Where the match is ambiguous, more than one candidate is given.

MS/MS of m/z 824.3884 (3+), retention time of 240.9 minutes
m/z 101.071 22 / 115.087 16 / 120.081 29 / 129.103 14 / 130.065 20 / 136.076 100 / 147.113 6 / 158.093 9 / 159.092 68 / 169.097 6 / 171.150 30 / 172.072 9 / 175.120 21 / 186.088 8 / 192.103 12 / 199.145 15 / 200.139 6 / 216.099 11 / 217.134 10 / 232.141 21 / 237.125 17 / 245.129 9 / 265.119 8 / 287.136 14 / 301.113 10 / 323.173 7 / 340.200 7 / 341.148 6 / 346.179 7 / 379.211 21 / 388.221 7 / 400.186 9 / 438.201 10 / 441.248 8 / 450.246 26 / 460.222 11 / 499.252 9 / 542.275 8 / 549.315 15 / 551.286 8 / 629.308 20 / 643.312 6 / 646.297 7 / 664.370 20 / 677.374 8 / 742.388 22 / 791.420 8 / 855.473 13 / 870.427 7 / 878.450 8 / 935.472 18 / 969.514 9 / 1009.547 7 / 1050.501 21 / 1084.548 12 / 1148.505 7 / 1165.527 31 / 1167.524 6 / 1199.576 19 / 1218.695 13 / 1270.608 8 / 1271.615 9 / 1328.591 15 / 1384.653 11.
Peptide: VVDGQPFTNWYDNGSNQVAFGR, 98%
Precursor mass error: +5.3 ppm
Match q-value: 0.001
Peptide ends: one end was not made by the enzyme
Fragment matches:
* 101.071 = immonium Q
* 120.081 = immonium F
* 136.076 = immonium Y
* 158.093 = y1-NH3
* 159.092 = immonium W
* 171.150 = a2
* 172.072 = int NG
* 175.120 = y1
* 186.088 = int GQ
* 199.145 = b2
* 216.099 = int TN
* 217.134 = int PF-CO
* 232.141 = y2
* 245.129 = int PF
* 301.113 = int DGQ
* 346.179 = int PFT
* 379.211 = y3
* 400.186 = int VDGQ
* 450.246 = y4
* 460.222 = int PFTN
* 499.252 = b5
* 549.315 = y5
* 646.297 = int PFTNW
* 677.374 = y6
* 791.420 = y7
* 878.450 = y8
* 935.472 = y9

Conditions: Sample conditions: organism: human gut metagenome; material: feces; clinical group: healthy. The peptides result from digestion with trypsin. Instrument = orbitrap; fragmentation = HCD.